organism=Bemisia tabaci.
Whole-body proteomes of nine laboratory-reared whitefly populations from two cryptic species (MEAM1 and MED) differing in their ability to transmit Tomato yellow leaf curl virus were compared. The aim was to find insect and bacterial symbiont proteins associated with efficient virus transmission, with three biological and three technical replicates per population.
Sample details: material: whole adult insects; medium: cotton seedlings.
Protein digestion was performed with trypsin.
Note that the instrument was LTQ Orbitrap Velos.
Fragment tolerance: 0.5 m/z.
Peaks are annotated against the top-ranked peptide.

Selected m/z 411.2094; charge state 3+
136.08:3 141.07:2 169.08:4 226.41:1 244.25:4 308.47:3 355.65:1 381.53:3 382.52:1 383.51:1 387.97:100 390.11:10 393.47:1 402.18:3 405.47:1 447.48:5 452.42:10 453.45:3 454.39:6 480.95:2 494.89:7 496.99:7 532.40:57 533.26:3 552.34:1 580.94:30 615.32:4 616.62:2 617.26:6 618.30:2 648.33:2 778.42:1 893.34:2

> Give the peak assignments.
y2 +PK (244.25) | y4 +AH (452.42) | y5 +Y (615.32) | y5++ (308.47) | y6 +Y (778.42) | y6++ (390.11) | y7++ +D (447.48) | y8++ +V (496.99) | y9++ +A (532.40) | y10++ +P (580.94) | y10+++ (387.97) | b2 +AP (169.08) | b5 +AVD (454.39) | b6 +Y (617.26) | b9++ +YAH (494.89) | a2 (141.07) | immonium Y (136.08) | y4 M+1 (453.45) | b6 M+1 (618.30)

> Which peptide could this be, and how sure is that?
APAVDYYAHPK
ID confidence: confident, 99%

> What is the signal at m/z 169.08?
Peak at m/z 169.08, assigned b2: the first 2 residues (AP), charge 1+.